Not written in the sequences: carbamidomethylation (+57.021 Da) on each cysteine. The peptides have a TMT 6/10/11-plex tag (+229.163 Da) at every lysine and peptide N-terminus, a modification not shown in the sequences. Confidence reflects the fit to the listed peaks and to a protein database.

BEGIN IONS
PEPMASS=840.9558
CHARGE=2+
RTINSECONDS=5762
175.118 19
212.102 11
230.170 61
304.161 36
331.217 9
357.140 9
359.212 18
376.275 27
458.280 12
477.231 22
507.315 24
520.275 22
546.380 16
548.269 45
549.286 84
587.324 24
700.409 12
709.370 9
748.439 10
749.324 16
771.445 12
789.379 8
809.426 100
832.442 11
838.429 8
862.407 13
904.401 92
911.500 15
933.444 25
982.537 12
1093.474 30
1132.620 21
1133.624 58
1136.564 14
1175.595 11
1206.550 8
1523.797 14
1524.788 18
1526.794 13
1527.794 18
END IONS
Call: FGDPVVQSDMK (prob. 0.90)
Calculated monoisotopic mass: 1679.8958 Da
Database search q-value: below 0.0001
Protein: Heat shock protein family A (Hsp70) member 1B (LOC105260573, A0ABI7Y0D6)
Location: 78-88
Species: Felis catus
Ions assigned:
* 230.17 = tag ion
* 376.28 = y(1)
* 507.32 = y(2)
* 549.29 = b(3)
* 709.37 = y(4)
* 832.44 = prec-NH3 2+
* 1132.62 = y(8)

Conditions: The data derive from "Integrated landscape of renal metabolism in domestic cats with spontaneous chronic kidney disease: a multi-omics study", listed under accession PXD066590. Biological source: Felis catus. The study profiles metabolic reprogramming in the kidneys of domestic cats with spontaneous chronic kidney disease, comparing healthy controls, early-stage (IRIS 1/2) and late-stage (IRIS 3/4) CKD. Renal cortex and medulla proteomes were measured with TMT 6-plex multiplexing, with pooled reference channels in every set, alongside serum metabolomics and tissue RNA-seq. Experimental condition: material: kidney cortex. Proteins were digested with trypsin. Instrument = Orbitrap Fusion Lumos.